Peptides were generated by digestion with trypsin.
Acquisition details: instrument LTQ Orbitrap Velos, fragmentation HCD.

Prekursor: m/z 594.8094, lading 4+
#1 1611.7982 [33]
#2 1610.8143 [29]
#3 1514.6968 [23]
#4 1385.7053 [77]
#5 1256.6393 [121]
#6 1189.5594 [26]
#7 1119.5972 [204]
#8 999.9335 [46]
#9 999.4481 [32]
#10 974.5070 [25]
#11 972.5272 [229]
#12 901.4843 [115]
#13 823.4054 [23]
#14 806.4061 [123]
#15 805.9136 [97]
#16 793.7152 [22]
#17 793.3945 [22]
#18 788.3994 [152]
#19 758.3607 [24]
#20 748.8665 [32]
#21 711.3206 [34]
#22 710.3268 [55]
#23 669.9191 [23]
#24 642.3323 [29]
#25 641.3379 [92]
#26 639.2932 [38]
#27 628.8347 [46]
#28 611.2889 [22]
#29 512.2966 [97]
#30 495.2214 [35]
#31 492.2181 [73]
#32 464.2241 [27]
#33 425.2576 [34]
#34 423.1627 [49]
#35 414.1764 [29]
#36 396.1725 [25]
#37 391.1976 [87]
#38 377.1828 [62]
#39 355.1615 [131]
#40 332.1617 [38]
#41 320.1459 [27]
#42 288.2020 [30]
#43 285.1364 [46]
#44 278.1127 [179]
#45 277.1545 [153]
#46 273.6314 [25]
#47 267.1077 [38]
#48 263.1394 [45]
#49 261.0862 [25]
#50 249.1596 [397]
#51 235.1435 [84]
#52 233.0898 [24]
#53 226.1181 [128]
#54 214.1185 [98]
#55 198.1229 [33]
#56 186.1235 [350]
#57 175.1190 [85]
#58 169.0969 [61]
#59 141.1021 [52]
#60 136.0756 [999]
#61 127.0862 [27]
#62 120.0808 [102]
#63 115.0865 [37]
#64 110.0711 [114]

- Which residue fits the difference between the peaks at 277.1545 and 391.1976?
  Peak-to-peak difference 114.0431; matches asparagine (N), residue mass 114.0429.

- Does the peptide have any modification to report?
  No, there is none to report.

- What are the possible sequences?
  IYNVYLPQEHFALFESHLR
Confidence: 99%

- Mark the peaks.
  110.0711: Imm-H | 120.0808: Imm-F | 136.0756: Imm-Y | 175.1190: y1 | 186.1235: internal NV-CO | 198.1229: internal PQ-CO | 214.1185: internal NV | 226.1181: internal PQ | 235.1435: internal VY-CO | 249.1596: a2 | 263.1394: internal VY | 267.1077: internal EH | 277.1545: b2 | 278.1127: internal YN | 285.1364: internal HF | 288.2020: y2 | 355.1615: internal PQE | 377.1828: internal YNV | 391.1976: b3 | 414.1764: internal EHF | 425.2576: y3 | 492.2181: internal PQEH | 512.2966: y4 | 628.8347: y10^2 | 639.2932: internal PQEHF | 641.3379: y5 | 710.3268: internal PQEHFA | 748.8665: y12-NH3^2 | 788.3994: y6 | 805.9136: y13^2 | 901.4843: y7 | 972.5272: y8 | 974.5070: b8-NH3 | 1119.5972: y9 | 1256.6393: y10 | 1385.7053: y11 | 1610.8143: y13

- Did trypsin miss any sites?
  No, none.